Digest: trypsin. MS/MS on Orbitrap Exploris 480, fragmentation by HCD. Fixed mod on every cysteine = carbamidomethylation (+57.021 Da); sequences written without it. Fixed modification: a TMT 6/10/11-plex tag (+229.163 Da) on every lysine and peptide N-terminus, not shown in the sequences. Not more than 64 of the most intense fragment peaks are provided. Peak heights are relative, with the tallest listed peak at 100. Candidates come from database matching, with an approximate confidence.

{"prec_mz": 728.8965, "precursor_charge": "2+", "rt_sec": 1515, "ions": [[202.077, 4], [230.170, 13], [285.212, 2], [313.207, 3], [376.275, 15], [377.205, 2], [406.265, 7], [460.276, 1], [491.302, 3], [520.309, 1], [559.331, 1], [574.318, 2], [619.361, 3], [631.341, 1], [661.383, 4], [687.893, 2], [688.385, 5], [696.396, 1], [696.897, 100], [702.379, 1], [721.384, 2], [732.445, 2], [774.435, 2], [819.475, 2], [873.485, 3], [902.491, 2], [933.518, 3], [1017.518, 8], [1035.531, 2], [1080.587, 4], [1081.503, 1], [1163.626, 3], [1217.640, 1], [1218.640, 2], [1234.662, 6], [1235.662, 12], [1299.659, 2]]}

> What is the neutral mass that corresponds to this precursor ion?
The expression (m/z − 1.00728) × 2 evaluates to 1455.778 Da.

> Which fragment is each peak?
376.275,y1
491.302,y2
619.361,y3
732.445,y4
819.475,y5
933.518,y6
1080.587,y7
377.205,b1
460.276,b2-64
574.318,b3-64
774.435,b5-64
902.491,b6-64
1017.518,b7-64
696.897,prec-64^2
230.170,intact tag

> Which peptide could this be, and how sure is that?
M(ox)FNSLQDK
Certainty: 0.99
Competing matches: -

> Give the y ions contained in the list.
y1, y2, y3, y4, y5, y6 and y7.

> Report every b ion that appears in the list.
b1.